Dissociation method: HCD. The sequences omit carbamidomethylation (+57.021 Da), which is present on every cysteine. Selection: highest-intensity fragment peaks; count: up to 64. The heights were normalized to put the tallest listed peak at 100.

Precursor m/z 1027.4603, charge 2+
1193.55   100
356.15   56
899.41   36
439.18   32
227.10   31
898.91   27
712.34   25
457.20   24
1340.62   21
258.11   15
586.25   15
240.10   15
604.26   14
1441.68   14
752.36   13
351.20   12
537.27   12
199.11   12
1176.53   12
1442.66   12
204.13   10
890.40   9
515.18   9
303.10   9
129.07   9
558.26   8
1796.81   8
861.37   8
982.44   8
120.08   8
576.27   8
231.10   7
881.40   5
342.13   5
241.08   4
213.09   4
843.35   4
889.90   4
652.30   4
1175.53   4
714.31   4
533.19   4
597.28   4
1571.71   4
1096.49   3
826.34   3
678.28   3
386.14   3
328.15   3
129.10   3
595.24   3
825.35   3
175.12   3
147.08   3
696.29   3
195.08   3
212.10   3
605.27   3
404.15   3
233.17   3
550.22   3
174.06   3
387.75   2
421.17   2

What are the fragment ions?
204.13 → y2+
351.20 → y3+
537.27 → y5+
752.36 → y7+
881.40 → y8+
982.44 → y9+
1096.49 → y10+
1193.55 → y11+
597.28 → y11++
1340.62 → y12+
1441.68 → y13+
1796.81 → y16+
898.91 → y16++
258.11 → b2+
861.37 → b7+
129.10 → y1-H2O+
1175.53 → y11-H2O+
1176.53 → y11-NH3+
712.34 → y13-H2O++
889.90 → y16-H2O++
890.40 → y16-NH3++
240.10 → b2-H2O+
241.08 → b2-NH3+
595.24 → b5-H2O+
696.29 → b6-H2O+
843.35 → b7-H2O+
199.11 → int(PE-CO)
212.10 → int(PN)
213.09 → int(ET-H2O)
227.10 → int(PE)
231.10 → int(ET)
356.15 → int(PEE)
457.20 → int(PEET)
604.26 → int(PEETF)
120.08 → F immonium
899.41 → y16++ M+1

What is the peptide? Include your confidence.
EQPEETFPNTETNGEFGK [almost certain]

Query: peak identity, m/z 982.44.
The ion y9+ gives the peak at m/z 982.44; it corresponds to the last 9 residues (TETNGEFGK), charge 1+.

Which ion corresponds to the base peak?
m/z 1193.55 represents y11+, namely the last 11 residues (PNTETNGEFGK), charge 1+.

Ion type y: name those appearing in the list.
y2, y3, y5, y7, y8, y9, y10, y11, y12, y13 and y16.